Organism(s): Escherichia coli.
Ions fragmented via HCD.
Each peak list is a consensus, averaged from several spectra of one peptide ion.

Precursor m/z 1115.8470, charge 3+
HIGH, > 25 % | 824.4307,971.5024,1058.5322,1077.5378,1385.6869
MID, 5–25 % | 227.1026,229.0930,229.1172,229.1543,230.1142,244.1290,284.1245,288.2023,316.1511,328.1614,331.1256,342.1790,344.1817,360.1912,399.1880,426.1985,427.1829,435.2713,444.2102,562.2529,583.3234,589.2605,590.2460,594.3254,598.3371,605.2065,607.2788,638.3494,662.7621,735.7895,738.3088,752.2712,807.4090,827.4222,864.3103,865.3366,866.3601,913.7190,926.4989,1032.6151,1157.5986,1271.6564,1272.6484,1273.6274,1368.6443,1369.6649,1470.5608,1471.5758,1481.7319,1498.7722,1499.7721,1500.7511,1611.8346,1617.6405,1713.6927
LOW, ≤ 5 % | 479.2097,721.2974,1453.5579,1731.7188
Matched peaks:
288.20  y_2+
435.27  y_3+
598.34  y_4+
824.43  y_6+
971.50  y_7+
1058.53  y_8+
1157.60  y_9+
1271.66  y_10+
1385.69  y_11+
1498.77  y_12+
1611.83  y_13+
331.13  b_3+
444.21  b_4+
607.28  b_5+
738.31  b_6+
807.41  y_6-NH3+
1368.64  y_11-NH3+
1481.73  y_12-NH3+
426.20  b_4-H2O+
427.18  b_4-NH3+
589.26  b_5-H2O+
590.25  b_5-NH3+
721.30  b_6-NH3+
227.10  internal PE
229.09  internal NN
229.12  internal DL
316.15  internal SDL
328.16  internal NNV
342.18  internal INN
479.21  internal SDLY
1272.65  y_10+ 13C
1369.66  y_11-NH3+ 13C
1499.77  y_12+ 13C
1500.75  y_12+ 13C2
First choice: QSDLYMQC(+57.02)LASC(+57.02)EF(+0.98)LINNVSFPEYFIR (prob. 99%)
Chemical formula: C150H221N35O46S3
Monoisotopic mass: 3344.5192 Da
Share of listed intensity explained: 65%